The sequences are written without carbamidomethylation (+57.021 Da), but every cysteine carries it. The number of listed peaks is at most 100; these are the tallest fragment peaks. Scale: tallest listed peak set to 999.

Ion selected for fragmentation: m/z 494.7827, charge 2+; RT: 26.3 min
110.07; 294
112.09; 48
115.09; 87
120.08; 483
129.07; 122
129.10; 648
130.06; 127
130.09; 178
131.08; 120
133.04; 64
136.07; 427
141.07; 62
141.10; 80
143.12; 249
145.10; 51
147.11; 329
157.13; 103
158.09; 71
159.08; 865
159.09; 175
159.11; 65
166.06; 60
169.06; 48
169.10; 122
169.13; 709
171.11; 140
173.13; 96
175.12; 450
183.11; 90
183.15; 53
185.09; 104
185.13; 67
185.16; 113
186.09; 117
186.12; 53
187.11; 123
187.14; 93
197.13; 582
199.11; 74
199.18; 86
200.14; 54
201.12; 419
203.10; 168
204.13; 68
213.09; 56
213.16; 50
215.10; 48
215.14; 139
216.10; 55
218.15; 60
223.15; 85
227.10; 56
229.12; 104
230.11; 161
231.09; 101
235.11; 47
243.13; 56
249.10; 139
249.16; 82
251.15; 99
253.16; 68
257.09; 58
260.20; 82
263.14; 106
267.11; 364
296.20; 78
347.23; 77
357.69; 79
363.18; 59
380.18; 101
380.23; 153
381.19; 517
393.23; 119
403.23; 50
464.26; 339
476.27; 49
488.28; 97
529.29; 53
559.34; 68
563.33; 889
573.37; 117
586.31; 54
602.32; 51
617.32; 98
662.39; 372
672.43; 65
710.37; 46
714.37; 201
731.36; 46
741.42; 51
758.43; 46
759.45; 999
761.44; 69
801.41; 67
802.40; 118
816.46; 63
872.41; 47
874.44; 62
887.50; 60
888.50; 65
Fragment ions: 759.45: y7+; 563.33: y5+; 159.08: b2+; 120.08: immonium F; 175.12: y1+; 662.39: y6+; 464.26: y4+; 230.11: b3+; 380.23: y7++; 131.08: a2+; 393.23: y3+; 296.20: internal PVV; 158.09: y1-NH3+; 888.50: y9+ iso1; 141.07: b2-H2O+; 887.50: y9+; 112.09: immonium R-NH3
Candidate: TGAPVVAFAR
Conf.: 99%
Other possibilities: none found
Chemical formula: C45H73N13O12
Error: +0.7 ppm
Cleavages seen: 8 of 9
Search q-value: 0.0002
Observed mass: 987.551 Da

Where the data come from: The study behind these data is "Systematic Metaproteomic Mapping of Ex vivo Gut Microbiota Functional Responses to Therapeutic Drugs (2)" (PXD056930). Recorded for this sample: organism: human gut metagenome; material: feces (ex vivo cultured gut microbiota). Protein digestion was performed with trypsin. Instrument: Orbitrap Exploris 480, HCD.